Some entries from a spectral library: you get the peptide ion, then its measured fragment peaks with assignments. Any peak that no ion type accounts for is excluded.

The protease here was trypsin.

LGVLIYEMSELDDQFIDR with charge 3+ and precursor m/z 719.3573
1) 908.41 / 100 y7
2) 793.38 / 51 y6
3) 1021.49 / 51 y8
4) 550.30 / 50 y4
5) 678.36 / 40 y5
6) 120.08 / 37 Imm-F
7) 403.23 / 34 y3
8) 383.27 / 33 b4
9) 175.12 / 33 y1
10) 136.08 / 32 Imm-Y
11) 1237.57 / 28 y10
12) 290.15 / 26 y2
13) 661.33 / 26 y5-NH3
Probability correct: 99%

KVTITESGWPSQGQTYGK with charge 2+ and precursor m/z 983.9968
1) 965.47 / 100 y9
2) 1966.99 / 77 prec
3) 1002.52 / 32 b9
4) 129.10 / 32 y1-H2O
5) 1295.60 / 25 y12
6) 1525.69 / 24 y14
7) 1208.57 / 19 y11
8) 653.33 / 17 y6
9) 1424.65 / 14 y13
10) 468.25 / 12 y4
11) 1151.55 / 12 y10
12) 947.45 / 11 y9-H2O
13) 204.13 / 10 y2
14) 367.20 / 10 y3
15) 442.30 / 8 b4
16) 1739.83 / 8 y16
17) 868.42 / 7 y8
18) 816.45 / 7 b8
19) 329.22 / 7 b3
20) 781.39 / 7 y7
21) 672.39 / 6 b6
22) 759.42 / 6 b7
23) 1638.78 / 6 y15
24) 498.23 / 5 internal PSQGQ
25) 228.17 / 5 b2
26) 599.28 / 4 internal PSQGQT
27) 200.17 / 4 a2
28) 764.36 / 3 y7-NH3
Probability correct: 99%